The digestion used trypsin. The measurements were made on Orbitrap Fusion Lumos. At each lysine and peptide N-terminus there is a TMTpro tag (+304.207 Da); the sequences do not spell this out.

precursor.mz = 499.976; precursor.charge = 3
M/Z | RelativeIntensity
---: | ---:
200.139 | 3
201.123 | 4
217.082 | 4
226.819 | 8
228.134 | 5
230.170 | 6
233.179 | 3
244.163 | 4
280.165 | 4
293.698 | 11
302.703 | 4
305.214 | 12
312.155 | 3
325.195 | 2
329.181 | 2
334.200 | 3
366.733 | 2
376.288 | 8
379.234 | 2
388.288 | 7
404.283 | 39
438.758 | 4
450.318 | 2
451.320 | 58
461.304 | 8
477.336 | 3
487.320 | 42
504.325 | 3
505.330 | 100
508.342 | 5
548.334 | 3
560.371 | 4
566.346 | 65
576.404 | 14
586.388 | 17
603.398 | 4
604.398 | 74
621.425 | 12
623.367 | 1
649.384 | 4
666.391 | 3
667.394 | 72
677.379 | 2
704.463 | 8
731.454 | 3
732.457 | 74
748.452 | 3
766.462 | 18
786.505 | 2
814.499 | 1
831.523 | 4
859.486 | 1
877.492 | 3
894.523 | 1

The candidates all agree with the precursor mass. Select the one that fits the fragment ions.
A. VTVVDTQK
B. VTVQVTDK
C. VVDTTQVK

Best fit: B
Matching b and y ions: 5 for A, 11 for B and 2 for C.

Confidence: secure
Annotated peaks: b2 505.330, b4 732.457, b3 604.398, y3 667.394, y2 566.346, y1 451.320, b2-H2O 487.320, b1 404.283, y4 766.462, b3-H2O 586.388, a3 576.404, intact tag 305.214, a4 704.463, a1 376.288, VQ internal 228.134, b5 831.523, TD internal 217.082, y3-H2O 649.384, y5-H2O²⁺ 438.758, TV internal 201.123, y3²⁺ 334.200, VQ-CO internal 200.139, a2 477.336, y2-H2O 548.334, y5-NH3 877.492, y4-H2O 748.452, y3-H2O²⁺ 325.195, TVQ internal 329.181, y5 894.523, b5-NH3 814.499